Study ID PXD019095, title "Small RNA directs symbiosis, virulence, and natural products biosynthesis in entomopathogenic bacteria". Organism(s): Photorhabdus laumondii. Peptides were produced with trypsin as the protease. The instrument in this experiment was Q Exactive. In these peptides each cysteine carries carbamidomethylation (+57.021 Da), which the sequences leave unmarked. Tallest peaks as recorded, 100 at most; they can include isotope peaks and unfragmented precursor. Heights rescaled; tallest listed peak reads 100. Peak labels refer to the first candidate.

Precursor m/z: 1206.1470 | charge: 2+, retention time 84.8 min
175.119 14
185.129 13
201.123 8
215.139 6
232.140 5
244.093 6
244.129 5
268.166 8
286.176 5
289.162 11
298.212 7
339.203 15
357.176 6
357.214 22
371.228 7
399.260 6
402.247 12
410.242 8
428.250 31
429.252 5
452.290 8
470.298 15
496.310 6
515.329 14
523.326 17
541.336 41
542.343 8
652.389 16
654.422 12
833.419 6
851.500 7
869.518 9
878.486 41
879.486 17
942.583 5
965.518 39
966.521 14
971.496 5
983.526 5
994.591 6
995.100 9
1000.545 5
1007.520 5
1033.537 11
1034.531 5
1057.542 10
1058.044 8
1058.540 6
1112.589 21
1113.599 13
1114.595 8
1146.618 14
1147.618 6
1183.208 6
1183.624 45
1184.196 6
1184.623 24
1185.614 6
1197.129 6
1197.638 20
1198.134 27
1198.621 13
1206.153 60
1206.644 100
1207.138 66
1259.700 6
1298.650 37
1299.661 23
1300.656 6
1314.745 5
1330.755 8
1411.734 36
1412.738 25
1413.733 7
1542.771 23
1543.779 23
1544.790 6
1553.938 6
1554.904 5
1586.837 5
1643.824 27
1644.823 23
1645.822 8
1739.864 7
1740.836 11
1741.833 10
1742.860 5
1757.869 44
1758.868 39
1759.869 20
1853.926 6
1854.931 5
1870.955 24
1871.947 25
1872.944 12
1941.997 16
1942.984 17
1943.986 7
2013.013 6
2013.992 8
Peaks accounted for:
| m/z | ion |
|---|---|
| 1206.64 | precursor(2+) M+1 |
| 1207.14 | precursor(2+) M+2 |
| 1206.15 | precursor(2+) |
| 1183.62 | y10 |
| 1757.87 | y15 |
| 878.49 | y7 |
| 541.34 | b6 |
| 1758.87 | y15 M+1 |
| 965.52 | y8 |
| 1298.65 | y11 |
| 1411.73 | y12 |
| 1198.13 | precursor-NH3(2+) M+1 |
| 1643.82 | y14 |
| 1871.95 | y16 M+1 |
| 1412.74 | y12 M+1 |
| 1184.62 | y10 M+1 |
| 1870.96 | y16 |
| 1543.78 | y13 M+1 |
| 1299.66 | y11 M+1 |
| 1644.82 | y14 M+1 |
| 1542.77 | y13 |
| 357.21 | int AITA |
| 1112.59 | y9 |
| 1759.87 | y15 M+2 |
| 1197.64 | precursor-NH3(2+) |
| 1942.98 | y17 M+1 |
| 523.33 | b6-H2O |
| 879.49 | y7 M+1 |
| 652.39 | y5 |
| 1942.00 | y17 |
| 470.30 | b5 |
| 175.12 | y1 |
| 966.52 | y8 M+1 |
| 515.33 | y4 |
| 185.13 | b2 |
| 1113.60 | y9 M+1 |
| 1198.62 | precursor-NH3(2+) M+2 |
| 402.25 | y3 |
| 1872.94 | y16 M+2 |
| 654.42 | b7 |
| 1740.84 | y15-NH3 |
| 289.16 | y2 |
| 1741.83 | y15-NH3 M+1 |
| 1057.54 | y19(2+) |
| 869.52 | b9 |
| 452.29 | b5-H2O |
| 2013.99 | y18 M+1 |
| 1058.04 | y19(2+) M+1 |
| 542.34 | b6 M+1 |
| 1114.60 | y9 M+2 |
| 1645.82 | y14 M+2 |
| 268.17 | int AIT-H2O |
| 1413.73 | y12 M+2 |
| 298.21 | b3 |
| 1943.99 | y17 M+2 |
| 851.50 | b9-H2O |
| 1739.86 | y15-H2O |
| 399.26 | b4 |
| 1058.54 | y19(2+) M+2 |
| 1853.93 | y16-NH3 |
| 1300.66 | y11 M+2 |
| 1197.13 | precursor-H2O(2+) |
| 1544.79 | y13 M+2 |
| 1185.61 | y10 M+2 |
| 215.14 | int IT |
| 2013.01 | y18 |
| 286.18 | int AIT |
| 244.13 | int TAA |
| 1854.93 | y16-NH3 M+1 |
| 971.50 | y17(2+) |
| 983.53 | b10-NH3 |
| 1742.86 | b17-NH3 |
| 1000.55 | b10 |
Best match: IAITAALNTMLDAFSPEHLLNR
Probability: 0.99
Runners-up: none in contention
Precursor error: +4.8 ppm
Matched intensity: 86%
Cleavages seen: 19 of 21
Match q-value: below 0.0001
Protein: Type VI secretion system-associated FHA domain protein TagH (tagH, A0A6L9JNW6)
Location: 346-367
Residues whose order the peaks leave open: I1-A2, P16-E17